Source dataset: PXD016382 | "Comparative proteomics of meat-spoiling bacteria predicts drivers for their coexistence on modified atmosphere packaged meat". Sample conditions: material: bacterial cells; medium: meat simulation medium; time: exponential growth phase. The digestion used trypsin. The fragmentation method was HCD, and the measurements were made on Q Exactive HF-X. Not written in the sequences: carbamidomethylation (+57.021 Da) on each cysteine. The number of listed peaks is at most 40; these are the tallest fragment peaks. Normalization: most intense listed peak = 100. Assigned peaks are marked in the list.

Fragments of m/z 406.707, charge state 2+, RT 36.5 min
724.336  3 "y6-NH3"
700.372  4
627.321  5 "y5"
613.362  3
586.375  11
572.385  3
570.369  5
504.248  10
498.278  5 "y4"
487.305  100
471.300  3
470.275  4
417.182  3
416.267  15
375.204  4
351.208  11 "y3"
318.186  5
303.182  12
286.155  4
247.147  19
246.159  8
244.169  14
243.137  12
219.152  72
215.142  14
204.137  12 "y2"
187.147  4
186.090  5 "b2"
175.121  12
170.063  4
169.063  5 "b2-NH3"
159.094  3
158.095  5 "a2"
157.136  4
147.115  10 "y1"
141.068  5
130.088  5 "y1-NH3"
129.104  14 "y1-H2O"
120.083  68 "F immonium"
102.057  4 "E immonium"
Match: ANEFFGK
Est. probability: 0.99
Also possible: nothing close
Mods: none | Formula: C38H53N9O11 | Calculated mass: 811.3865 Da | Explained intensity: 30% | Bonds covered: 5 of 6 | Precursor neutral mass: 811.399 Da | Stretches of unproven order: A1-N2